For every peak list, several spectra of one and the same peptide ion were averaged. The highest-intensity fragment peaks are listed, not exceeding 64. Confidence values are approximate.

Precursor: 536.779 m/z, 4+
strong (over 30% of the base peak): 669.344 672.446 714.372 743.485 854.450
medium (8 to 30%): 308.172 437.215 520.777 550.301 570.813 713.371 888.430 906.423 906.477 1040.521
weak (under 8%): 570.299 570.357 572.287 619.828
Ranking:
* IGHELPDGSVVWGKPYSFR	0.99
Modifications: none | Molecular formula: C100H146N26O27 | Calculated mass: 2143.0851 Da | Explained intensity: 58% | Cleavages seen: 9 of 18 | Order taken from the database: I1-H3, P6-S9, G13-K14, Y16-R19
Explained peaks:
| m/z | ion |
|---|---|
| 308.17 | b3 |
| 437.22 | b4 |
| 520.78 | y8++ |
| 550.30 | b5 |
| 570.30 | y9++ |
| 572.29 | y4 |
| 619.83 | y10++ |
| 669.34 | y5 |
| 854.45 | y7 |
| 888.43 | b9-H2O |
| 906.42 | b9 |
| 1040.52 | y8 |

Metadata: Species of origin: Zea mays. Fragment ions were generated by CID.